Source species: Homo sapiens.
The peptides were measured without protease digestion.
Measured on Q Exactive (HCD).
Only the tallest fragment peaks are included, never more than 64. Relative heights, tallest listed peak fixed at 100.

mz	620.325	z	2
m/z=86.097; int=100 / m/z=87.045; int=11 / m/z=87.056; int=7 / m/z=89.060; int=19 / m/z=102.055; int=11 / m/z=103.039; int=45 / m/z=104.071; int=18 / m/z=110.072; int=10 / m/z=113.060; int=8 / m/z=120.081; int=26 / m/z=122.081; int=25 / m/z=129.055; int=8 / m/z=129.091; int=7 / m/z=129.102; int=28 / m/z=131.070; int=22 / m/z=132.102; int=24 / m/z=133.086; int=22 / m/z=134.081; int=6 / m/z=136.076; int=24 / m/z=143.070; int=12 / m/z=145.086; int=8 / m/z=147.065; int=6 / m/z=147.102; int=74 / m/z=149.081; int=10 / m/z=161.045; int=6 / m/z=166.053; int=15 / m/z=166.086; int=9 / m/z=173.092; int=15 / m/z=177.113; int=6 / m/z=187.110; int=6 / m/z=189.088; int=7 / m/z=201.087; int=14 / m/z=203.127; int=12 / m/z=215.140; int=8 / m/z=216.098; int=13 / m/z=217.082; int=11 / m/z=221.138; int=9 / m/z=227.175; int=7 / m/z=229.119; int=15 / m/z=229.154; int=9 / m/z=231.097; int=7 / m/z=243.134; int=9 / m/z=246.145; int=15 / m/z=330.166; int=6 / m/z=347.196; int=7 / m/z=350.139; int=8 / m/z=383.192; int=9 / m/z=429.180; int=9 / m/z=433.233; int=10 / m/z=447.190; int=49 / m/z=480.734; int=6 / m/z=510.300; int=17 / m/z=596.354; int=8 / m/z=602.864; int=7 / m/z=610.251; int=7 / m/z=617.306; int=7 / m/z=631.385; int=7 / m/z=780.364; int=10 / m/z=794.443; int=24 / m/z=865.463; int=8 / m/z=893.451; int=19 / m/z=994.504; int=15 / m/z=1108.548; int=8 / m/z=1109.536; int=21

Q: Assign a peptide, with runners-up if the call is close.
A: AEM(ox)LRYITNL
Conf.: very strong
Alternatives: n/a

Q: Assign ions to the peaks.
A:
| m/z | ion |
|---|---|
| 132.102 | y1 |
| 246.145 | y2 |
| 347.196 | y3 |
| 201.087 | b2 |
| 617.306 | b5 |
| 780.364 | b6 |
| 893.451 | b7 |
| 994.504 | b8 |
| 1108.548 | b9 |
| 229.119 | y2-NH3 |
| 330.166 | y3-NH3 |
| 173.092 | a2 |
| 865.463 | a7 |
| 86.097 | immonium L/I |
| 87.056 | immonium N |
| 102.055 | immonium E |
| 136.076 | immonium Y |